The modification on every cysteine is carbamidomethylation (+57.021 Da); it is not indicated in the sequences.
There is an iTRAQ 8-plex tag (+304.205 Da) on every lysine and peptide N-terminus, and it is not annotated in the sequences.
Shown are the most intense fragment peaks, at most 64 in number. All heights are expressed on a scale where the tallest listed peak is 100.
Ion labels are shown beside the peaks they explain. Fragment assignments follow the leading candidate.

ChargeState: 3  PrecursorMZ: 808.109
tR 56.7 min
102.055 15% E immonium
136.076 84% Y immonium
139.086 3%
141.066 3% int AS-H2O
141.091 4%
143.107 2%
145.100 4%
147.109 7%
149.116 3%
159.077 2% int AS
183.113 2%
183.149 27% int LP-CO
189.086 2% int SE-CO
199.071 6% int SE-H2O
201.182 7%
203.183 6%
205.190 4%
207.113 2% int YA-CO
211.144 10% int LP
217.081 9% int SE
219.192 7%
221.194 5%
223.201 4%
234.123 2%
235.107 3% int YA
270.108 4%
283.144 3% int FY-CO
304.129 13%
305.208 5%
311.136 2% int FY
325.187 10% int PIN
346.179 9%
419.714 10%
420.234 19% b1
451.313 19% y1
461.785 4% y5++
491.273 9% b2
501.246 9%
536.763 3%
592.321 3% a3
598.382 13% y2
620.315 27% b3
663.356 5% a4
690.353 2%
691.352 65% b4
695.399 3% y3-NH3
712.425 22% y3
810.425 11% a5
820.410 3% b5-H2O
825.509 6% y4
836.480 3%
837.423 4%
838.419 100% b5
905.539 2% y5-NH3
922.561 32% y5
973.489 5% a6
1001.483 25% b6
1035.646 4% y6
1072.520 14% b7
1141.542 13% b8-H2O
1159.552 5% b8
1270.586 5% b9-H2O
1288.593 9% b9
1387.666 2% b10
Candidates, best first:
1. DAEAFYASEVLPINFK - near certain, 99%
Modifications: only the fixed ones | Monoisotopic mass: 2421.3041 Da | Bonds covered: 15 of 15 | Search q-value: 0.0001

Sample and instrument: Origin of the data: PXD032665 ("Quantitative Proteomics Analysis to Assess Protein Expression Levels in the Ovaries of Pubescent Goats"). The origin of the sample is Capra hircus. Sample details: strain: Anhui white goat; material: ovary; itraq mix: prepubertal and pubertal ovaries. The peptides come from proteins digested with trypsin. Data were collected on Q Exactive HF.